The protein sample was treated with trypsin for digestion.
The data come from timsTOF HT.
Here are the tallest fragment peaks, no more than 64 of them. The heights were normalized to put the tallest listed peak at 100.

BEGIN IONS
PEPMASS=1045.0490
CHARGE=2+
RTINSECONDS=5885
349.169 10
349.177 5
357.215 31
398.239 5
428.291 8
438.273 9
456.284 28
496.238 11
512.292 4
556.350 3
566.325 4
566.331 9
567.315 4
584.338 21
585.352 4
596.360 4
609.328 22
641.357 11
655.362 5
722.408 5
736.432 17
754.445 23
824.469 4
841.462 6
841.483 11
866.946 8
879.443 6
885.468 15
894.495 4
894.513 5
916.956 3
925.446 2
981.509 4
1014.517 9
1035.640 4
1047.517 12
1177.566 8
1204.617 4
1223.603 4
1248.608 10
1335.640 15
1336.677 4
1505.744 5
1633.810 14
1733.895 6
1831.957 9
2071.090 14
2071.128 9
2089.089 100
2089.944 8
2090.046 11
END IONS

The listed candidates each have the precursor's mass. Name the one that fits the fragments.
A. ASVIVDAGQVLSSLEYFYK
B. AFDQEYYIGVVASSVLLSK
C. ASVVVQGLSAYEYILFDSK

Choose C, ASVVVQGLSAYEYILFDSK. b and y ions that find a matching peak: 1 for A, 0 for B and 20 for C.

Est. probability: 0.99
Matched peaks: 2089.089 [precursor] | 357.215 [b4] | 456.284 [b5] | 754.445 [b8] | 609.328 [y5] | 584.338 [b6] | 736.432 [b8-H2O] | 885.468 [y7] | 1335.640 [y11] | 1633.810 [y14] | 841.483 [b9] | 496.238 [y4] | 641.357 [b7] | 1248.608 [y10] | 349.169 [y3] | 1014.517 [y8] | 438.273 [b5-H2O] | 566.331 [b6-H2O] | 1831.957 [y16] | 1177.566 [y9] | 866.946 [y15²⁺] | 398.239 [VQGL internal] | 894.513 [b10-H2O] | 722.408 [y6] | 1505.744 [y13] | 1204.617 [b12] | 567.315 [b6-NH3]